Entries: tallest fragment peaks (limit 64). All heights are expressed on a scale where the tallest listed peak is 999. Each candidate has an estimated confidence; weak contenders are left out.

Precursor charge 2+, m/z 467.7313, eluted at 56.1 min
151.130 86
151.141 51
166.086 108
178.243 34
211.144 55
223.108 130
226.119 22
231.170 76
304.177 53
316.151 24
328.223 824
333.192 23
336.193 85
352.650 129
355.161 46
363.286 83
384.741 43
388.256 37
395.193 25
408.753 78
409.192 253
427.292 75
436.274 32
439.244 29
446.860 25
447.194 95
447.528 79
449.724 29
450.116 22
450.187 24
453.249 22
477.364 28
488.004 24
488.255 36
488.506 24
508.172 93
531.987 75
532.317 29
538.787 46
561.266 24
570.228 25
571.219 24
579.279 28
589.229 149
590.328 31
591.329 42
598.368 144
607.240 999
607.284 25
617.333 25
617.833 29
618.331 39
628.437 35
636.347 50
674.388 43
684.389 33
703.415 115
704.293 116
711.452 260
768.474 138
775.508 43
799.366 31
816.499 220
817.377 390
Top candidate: SM(+15.99)SADVPLV, probable
PTMs: oxidation on M2
Formula: C39H67N9O15S
Calculated mass: 933.4477 Da
Precursor error: +0.3 ppm
Explained intensity: 46%
Bonds covered: 4 of 8
Residues whose order the peaks leave open: S1-D5
Assignments: 231.170 [y_2] | 328.223 [y_3] | 427.292 [y_4] | 508.172 [b_5] | 607.240 [b_6] | 704.293 [b_7] | 817.377 [b_8] | 589.229 [b_6-H2O] | 799.366 [b_8-H2O] | 211.144 [int PL]

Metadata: The specimen is from Homo sapiens. The sample: material: CD34-enriched hematopoietic progenitor cells from mobilized blood; clinical group: benign (no hematological malignancy); extract: HLA class I peptides (W6/32 immunoaffinity); method: nano-LC-MS/MS, Orbitrap Fusion Lumos, CID, positive. Digestion enzyme: none used. Fragmentation was done with CID.